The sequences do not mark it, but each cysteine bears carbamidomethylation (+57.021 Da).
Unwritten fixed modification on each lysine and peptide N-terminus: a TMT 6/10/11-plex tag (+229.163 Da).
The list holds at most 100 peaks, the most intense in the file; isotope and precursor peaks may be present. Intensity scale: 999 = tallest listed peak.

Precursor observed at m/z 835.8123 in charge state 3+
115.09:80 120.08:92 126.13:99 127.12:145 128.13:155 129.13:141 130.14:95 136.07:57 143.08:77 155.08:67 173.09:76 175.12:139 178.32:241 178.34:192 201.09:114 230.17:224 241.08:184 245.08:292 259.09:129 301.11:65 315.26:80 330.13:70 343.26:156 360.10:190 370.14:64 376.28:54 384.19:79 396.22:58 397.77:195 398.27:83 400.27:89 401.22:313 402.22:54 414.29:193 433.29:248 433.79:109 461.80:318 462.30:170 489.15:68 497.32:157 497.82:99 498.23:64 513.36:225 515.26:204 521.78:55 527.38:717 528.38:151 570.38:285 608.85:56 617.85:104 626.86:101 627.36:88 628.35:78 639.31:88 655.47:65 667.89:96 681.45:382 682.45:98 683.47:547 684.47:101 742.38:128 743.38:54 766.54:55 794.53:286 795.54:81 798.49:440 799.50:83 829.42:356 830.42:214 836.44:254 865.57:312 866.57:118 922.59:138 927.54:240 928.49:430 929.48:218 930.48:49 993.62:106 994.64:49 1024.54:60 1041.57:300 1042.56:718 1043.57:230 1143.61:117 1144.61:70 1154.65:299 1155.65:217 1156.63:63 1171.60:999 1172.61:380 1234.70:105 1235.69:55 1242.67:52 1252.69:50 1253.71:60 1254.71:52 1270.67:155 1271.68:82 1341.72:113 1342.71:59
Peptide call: IAIPGLAGAGN(deam)SVLLVSNLNPER (fairly high, 90%)
Monoisotopic mass: 2504.4165 Da
Precursor error: -0.6 ppm
Bond coverage: 18 of 22
Protein match: Polypyrimidine tract-binding protein 1 (PTBP1, P26599)
Residues: 352-374
Taxon: Homo sapiens
Order not shown by the fragments: P4-G5, G10-S12, P21-E22
What each peak is:
mz,ion
126.13,reporter ion
127.12,reporter ion
128.13,reporter ion
129.13,reporter ion
130.14,reporter ion
175.12,y1
230.17,cleaved tag
301.11,int. GAGN(deam)
315.26,a1
343.26,b1
384.19,y3-NH3
396.22,int. PGLAG
401.22,y3
402.22,y3+i
414.29,b2
498.23,y4-NH3
515.26,y4
527.38,b3
528.38,b3+i
628.35,y5
681.45,b5
682.45,b5+i
742.38,y6
766.54,a6
794.53,b6
795.54,b6+i
829.42,y7
830.42,y7+i
865.57,b7
866.57,b7+i
922.59,b8
928.49,y8
993.62,b9
1024.54,y9-NH3
1041.57,y9
1154.65,y10
1155.65,y10+i
1234.70,b12-H2O
1235.69,b12-H2O+i
1253.71,y11
1254.71,y11+i

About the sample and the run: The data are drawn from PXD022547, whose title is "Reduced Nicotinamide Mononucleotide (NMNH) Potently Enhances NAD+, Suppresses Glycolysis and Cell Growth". The material is from Homo sapiens. Recorded for this sample: material: cultured cells. enzyme=trypsin. Fragmentation was carried out by HCD, with Orbitrap Fusion Lumos as the instrument.